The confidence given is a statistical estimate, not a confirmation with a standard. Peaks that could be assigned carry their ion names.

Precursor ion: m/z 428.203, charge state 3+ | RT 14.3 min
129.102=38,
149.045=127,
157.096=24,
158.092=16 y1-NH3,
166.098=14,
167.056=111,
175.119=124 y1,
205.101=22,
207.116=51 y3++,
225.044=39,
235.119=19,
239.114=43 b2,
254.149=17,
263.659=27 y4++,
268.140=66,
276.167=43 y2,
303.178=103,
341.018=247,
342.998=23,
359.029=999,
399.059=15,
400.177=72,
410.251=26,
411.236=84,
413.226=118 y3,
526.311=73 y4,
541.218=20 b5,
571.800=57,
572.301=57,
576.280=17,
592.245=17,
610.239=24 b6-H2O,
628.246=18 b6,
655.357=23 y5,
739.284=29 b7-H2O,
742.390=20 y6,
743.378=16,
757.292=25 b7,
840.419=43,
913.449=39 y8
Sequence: HTMGNSEIHTR, 99%
PTMs: none; Formula: C51H83N19O18S; Calculated monoisotopic mass: 1281.5884 Da; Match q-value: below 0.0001; Protein: trypsin (cfi, A0A8C4H1E1); Position in protein: 336-346; Taxon: Dicentrarchus labrax

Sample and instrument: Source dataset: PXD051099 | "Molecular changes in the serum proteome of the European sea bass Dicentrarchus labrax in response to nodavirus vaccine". The biological source of the sample is Dicentrarchus labrax. Serum proteins run briefly into SDS-PAGE, excised as a single band, trypsin digested; peptides separated by reverse-phase nanoLC (Vanquish Neo) and analysed label-free on an Orbitrap Exploris 480. Sample conditions: material: blood serum. Enzyme: trypsin. The experiment used Orbitrap Exploris 480 as its mass spectrometer.